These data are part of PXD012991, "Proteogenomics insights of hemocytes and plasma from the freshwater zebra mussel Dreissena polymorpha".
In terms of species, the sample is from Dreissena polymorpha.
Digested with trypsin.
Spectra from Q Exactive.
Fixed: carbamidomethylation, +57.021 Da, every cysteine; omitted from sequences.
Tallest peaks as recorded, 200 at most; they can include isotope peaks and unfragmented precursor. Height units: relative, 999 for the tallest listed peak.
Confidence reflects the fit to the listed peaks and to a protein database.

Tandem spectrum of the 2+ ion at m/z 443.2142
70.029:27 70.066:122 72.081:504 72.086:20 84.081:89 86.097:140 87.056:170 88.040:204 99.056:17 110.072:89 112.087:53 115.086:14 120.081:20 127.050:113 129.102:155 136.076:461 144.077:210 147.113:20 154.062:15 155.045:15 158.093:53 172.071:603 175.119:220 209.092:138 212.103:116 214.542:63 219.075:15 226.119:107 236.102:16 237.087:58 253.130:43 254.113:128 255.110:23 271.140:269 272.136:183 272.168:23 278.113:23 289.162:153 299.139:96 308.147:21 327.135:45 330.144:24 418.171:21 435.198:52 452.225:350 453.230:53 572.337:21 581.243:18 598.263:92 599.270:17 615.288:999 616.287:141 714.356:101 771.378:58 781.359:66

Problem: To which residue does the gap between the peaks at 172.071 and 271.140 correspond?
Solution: Measured gap 99.069 versus residue mass 99.068: a match to valine (V).

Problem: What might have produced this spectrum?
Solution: NGVYYNR
Probability: 0.99

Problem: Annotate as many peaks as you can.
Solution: 615.288 (y4); 172.071 (b2); 72.081 (imm. V); 136.076 (imm. Y); 452.225 (y3); 271.140 (b3); 175.119 (y1); 144.077 (a2); 272.136 (y2-17); 87.056 (a1); 289.162 (y2); 616.287 (y4 13C); 254.113 (b3-17); 714.356 (y5); 299.139 (internal YY-28); 598.263 (y4-17); 771.378 (y6); 453.230 (y3 13C); 112.087 (imm. R-17); 158.093 (y1-17); 435.198 (y3-17); 327.135 (internal YY); 253.130 (b3-18); 278.113 (internal YN); 308.147 (y4^2); 599.270 (y4-17 13C); 155.045 (b2-17); 154.062 (b2-18)

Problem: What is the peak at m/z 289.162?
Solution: The ion observed at m/z 289.162 is y2. It represents the last 2 residues (NR), charge 1+.

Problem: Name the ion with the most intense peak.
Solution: The peak at m/z 615.288 comes from y4, that is, the last 4 residues (YYNR), charge 1+.